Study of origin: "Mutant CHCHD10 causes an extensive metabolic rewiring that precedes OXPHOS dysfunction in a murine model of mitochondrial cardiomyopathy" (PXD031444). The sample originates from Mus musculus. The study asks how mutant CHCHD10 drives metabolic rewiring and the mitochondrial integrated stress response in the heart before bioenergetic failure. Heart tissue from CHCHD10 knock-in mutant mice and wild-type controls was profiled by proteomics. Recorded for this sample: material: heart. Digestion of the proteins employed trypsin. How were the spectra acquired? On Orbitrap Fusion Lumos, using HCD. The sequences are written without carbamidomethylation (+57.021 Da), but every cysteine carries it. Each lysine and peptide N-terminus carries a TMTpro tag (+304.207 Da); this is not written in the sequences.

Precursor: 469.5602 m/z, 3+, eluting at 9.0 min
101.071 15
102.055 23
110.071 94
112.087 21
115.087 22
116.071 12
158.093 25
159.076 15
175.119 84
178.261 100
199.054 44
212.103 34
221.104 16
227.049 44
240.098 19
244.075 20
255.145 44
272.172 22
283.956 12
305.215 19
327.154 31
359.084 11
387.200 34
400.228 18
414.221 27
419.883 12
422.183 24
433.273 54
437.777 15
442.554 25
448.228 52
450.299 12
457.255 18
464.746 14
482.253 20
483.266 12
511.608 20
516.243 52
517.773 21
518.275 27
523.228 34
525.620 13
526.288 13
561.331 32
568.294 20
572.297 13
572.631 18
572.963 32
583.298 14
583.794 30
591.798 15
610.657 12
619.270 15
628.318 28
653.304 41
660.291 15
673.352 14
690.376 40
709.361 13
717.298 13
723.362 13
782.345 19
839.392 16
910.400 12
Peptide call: QQEHEM[+15.9949]ER, probability 0.95
Modified residues: oxidation on M6 | Calculated monoisotopic mass: 1405.6581 Da | Error: +0.5 ppm | Share of listed intensity explained: 40% | Neutral mass: 1405.659 Da
Fragment assignments: 175.119 = y1+, 717.298 = y5+, 433.273 = b1+, 561.331 = b2+, 690.376 = b3+, 414.221 = b4++, 158.093 = y1-NH3+, 387.200 = y3-CH4SO+, 516.243 = y4-CH4SO+, 653.304 = y5-CH4SO+, 782.345 = y6-CH4SO+, 910.400 = y7-CH4SO+, 673.352 = b3-NH3+, 448.228 = parent-CH4SO+++, 101.071 = immonium Q, 102.055 = immonium E, 110.071 = immonium H, 112.087 = immonium R-NH3, 305.215 = tag ion